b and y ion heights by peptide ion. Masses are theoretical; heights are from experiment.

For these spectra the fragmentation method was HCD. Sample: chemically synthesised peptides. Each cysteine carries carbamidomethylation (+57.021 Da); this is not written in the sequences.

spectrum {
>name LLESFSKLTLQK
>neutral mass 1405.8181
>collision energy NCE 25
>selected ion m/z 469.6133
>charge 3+
#m/z,rel. int.,label
147.113,0.050,y1+
227.175,0.152,b2+
275.171,0.020,y2+
356.218,0.021,b3+
388.255,0.018,y3+
409.261,0.020,y7++
443.250,0.005,b4+
482.795,0.052,y8++
489.303,0.044,y4+
526.311,0.180,y9++
590.832,1.000,y10++
602.387,0.047,y5+
647.374,0.647,y11++
730.482,0.018,y6+
805.445,0.006,b7+
817.514,0.047,y7+
964.583,0.022,y8+
1019.577,0.005,b9+
1051.615,0.023,y9+
}

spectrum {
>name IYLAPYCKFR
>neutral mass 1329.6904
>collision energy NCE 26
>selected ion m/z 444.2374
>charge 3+
#m/z,rel. int.,label
175.119,0.012,y1+
277.155,0.203,b2+
305.660,0.004,y4++
322.187,0.017,y2+
387.192,0.026,y5++
390.239,0.007,b3+
435.718,1.000,y6++
450.282,0.024,y3+
461.276,0.003,b4+
471.237,0.325,y7++
527.779,0.204,y8++
558.329,0.002,b5+
609.310,0.175,y9++
610.313,0.105,y4+
773.376,0.054,y5+
870.429,0.238,y6+
941.466,0.068,y7+
1054.550,0.004,y8+
}

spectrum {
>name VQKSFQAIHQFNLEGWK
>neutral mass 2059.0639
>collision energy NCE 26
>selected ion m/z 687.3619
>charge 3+
#m/z,rel. int.,label
147.113,0.082,y1+
228.134,0.361,b2+
356.229,0.022,b3+
390.214,0.072,y3+
395.216,0.024,b7++
443.261,0.016,b4+
519.256,0.022,y4+
520.288,0.033,b9++
579.788,0.132,y9++
671.849,0.078,y11++
746.383,0.024,y6+
809.412,0.117,y13++
835.936,0.029,b14++
852.928,0.640,y14++
864.447,0.029,b15++
893.452,0.140,y7+
902.509,0.031,b8+
916.976,1.000,y15++
957.487,0.030,b16++
981.005,0.030,y16++
1021.510,0.112,y8+
1158.569,0.089,y9+
}

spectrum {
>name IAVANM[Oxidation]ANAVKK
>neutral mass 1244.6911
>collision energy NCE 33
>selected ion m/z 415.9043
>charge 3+
#m/z,rel. int.,label
147.113,0.538,y1+
185.128,1.000,b2+
275.208,0.707,y2+
280.182,0.013,y5++
284.197,0.107,b3+
315.700,0.018,y6++
355.234,0.039,b4+
374.276,0.224,y3+
389.218,0.199,y7++
445.313,0.291,y4+
446.239,0.578,y8++
469.277,0.155,b5+
481.758,0.903,y9++
531.292,0.283,y10++
559.356,0.466,y5+
566.811,0.206,y11++
616.312,0.031,b6+
630.393,0.750,y6+
777.429,0.322,y7+
891.472,0.402,y8+
962.509,0.450,y9+
}